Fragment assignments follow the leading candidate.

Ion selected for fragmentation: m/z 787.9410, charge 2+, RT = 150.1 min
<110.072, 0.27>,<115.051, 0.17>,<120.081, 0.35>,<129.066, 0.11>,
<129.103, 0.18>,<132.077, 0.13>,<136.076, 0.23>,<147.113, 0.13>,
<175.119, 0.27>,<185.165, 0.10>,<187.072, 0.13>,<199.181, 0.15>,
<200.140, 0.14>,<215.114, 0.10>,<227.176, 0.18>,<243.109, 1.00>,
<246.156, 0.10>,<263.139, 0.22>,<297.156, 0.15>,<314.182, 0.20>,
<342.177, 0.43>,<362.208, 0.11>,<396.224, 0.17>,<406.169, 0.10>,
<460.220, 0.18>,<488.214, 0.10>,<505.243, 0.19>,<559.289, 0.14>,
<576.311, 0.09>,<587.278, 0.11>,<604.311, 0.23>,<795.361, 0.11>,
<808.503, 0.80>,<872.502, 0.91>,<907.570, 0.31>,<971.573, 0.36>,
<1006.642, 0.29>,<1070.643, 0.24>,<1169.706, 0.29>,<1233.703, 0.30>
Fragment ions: 175.119 = y1 +R | 872.502 = y8 | 971.573 = y9 +V | 1070.643 = y10 +V | 1233.703 = y11 +Y | 115.051 = b2 +GG | 243.109 = b3 +Q | 342.177 = b4 +V | 505.243 = b5 +Y | 604.311 = b6 +V | 808.503 = y8-CH4SO | 907.570 = y9-CH4SO | 1006.642 = y10-CH4SO | 1169.706 = y11-CH4SO | 488.214 = b5-NH3 | 587.278 = b6-NH3 | 215.114 = a3 | 314.182 = a4 | 199.181 = internal LL-CO | 227.176 = internal LL | 263.139 = internal VY | 362.208 = internal VYV | 136.076 = imm Y
ID: GGQVYVVPM[Oxidation]GGLLLR - 99%
Elemental formula: C71H119N19O19S
Calculated monoisotopic mass: 1573.8650 Da
Precursor mass error: +1.5 ppm
Matched intensity: 74%
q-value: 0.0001
From protein: Proteasome subunit beta (PSMB6, H0ZW29)
Protein positions: 105-119
Taxon: Taeniopygia guttata
Order taken from the database: P8-L14

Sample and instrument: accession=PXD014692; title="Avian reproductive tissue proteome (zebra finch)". Sample organism: Taeniopygia guttata. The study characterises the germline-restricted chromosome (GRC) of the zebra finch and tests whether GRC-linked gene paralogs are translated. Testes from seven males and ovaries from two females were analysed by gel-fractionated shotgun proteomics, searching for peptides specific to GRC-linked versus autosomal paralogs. The sample: run type: fraction series; extract: RIPA buffer protein extract, SDS-PAGE in-gel tryptic digest. Cleavage enzyme: trypsin. The mass spectrometer used was Q Exactive, with HCD as the fragmentation method.